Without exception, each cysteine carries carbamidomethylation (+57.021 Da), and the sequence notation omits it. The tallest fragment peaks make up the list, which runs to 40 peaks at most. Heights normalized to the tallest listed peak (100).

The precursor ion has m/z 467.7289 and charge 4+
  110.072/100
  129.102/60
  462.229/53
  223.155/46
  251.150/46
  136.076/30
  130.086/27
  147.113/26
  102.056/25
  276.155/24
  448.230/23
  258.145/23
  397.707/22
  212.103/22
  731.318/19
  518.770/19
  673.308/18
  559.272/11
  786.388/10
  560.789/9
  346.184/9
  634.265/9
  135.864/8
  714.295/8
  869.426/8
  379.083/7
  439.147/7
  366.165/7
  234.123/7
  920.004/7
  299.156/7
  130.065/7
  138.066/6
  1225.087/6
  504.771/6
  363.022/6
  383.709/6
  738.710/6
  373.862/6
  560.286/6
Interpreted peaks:
147.11	y1 +K
276.16	y2 +E
634.27	y5 +NED
731.32	y6 +P
366.17	y6++
251.15	b2 +HL
397.71	b6++
462.23	b7++ +E
518.77	b8++ +L
346.18	b8+++
129.10	y1-H2O
130.09	y1-NH3
258.15	y2-H2O
714.30	y6-NH3
560.29	b9-H2O++
223.16	a2
212.10	int(PN)
102.06	imm. E
110.07	imm. H
136.08	imm. Y
Candidates, best first:
* HLYSRHELTPNEDEK (99%)
Mods: none; Precursor error: +0.2 ppm; Explained intensity: 77%; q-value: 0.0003

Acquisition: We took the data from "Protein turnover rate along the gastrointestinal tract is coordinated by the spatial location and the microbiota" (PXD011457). Source species: Mus musculus. Experimental condition: fraction: SAX fraction pH 3. Cleavage enzyme: trypsin. Ions fragmented via HCD.